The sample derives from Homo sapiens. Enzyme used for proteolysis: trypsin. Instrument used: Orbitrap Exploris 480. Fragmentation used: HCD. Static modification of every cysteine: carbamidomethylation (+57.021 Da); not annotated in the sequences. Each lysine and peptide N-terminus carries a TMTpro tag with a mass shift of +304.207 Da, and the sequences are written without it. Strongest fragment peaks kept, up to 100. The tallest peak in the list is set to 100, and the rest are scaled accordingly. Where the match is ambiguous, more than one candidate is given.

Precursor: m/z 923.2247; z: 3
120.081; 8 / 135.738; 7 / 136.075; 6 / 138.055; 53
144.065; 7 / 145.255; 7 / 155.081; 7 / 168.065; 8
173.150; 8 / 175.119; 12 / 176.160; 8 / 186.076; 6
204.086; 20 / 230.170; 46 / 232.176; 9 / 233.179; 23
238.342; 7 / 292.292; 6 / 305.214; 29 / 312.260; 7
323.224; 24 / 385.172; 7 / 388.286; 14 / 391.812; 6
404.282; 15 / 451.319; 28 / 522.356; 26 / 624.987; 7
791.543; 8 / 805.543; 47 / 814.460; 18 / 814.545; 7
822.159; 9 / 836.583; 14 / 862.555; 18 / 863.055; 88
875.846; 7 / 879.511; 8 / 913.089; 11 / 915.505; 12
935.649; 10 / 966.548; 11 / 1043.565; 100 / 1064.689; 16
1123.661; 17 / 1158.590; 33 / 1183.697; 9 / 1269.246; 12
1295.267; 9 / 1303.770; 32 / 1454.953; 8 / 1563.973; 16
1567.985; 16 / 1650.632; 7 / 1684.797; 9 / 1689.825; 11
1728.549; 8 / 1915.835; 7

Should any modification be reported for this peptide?
Yes, it bears deamidation on N7.

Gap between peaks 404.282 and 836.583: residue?
The peaks are 432.301 apart, matching lysine (K) with a TMTpro tag with residue mass 432.302.

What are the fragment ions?
y1 +K 451.319
y2 +A 522.356
y4 +YE 814.460
y5 +T 915.505
y7 +GA 1043.565
y8 +N(deam) 1158.590
y12 2+ 966.548
b1 +V 404.282
b2 +K 836.583
b3 +V 935.649
b4 +E 1064.689
b6 2+ +LK 805.543
b7 2+ +N(deam) 863.055
b12 2+ 1123.661
immonium Y 136.075
whole tag 305.214

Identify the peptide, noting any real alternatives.
VKVELKN(deam)GATYEAK - very high

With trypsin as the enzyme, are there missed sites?
2 left uncut: after K2 and K6.